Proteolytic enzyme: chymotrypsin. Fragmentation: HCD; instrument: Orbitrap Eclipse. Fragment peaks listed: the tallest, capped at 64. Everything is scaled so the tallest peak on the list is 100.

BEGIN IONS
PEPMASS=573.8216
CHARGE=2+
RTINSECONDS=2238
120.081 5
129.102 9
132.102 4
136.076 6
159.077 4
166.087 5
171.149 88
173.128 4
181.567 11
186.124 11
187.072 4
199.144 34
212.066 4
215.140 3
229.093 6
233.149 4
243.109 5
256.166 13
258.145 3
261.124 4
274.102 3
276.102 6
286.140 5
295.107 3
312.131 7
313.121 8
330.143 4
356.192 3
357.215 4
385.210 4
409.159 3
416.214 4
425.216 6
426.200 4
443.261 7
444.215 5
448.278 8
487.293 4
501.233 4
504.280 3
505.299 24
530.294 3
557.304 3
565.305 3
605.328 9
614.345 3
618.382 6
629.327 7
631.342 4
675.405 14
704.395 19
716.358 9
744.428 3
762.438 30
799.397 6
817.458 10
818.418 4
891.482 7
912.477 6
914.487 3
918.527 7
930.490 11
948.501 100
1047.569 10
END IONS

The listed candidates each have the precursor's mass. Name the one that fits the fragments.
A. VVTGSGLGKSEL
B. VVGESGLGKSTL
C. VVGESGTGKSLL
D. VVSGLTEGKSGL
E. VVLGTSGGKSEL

B = VVGESGLGKSTL.

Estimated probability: 0.99
Fragment annotation: y1+ at 132.102, int. GE-CO at 159.077, a2+ at 171.149, int. GK at 186.124, int. GE at 187.072, b2+ at 199.144, y2-H2O+ at 215.140, y2+ at 233.149, b3+ at 256.166, int. SGL at 258.145, int. GES at 274.102, int. VGE at 286.140, a4+ at 357.215, b4+ at 385.210, y4+ at 448.278, y5-H2O+ at 487.293, y5+ at 505.299, parent-NH3++ at 565.305, y6+ at 618.382, y7+ at 675.405, y8-H2O+ at 744.428, y8+ at 762.438, y9+ at 891.482, b10+ at 914.487, y10-H2O+ at 930.490, y10+ at 948.501, y11+ at 1047.569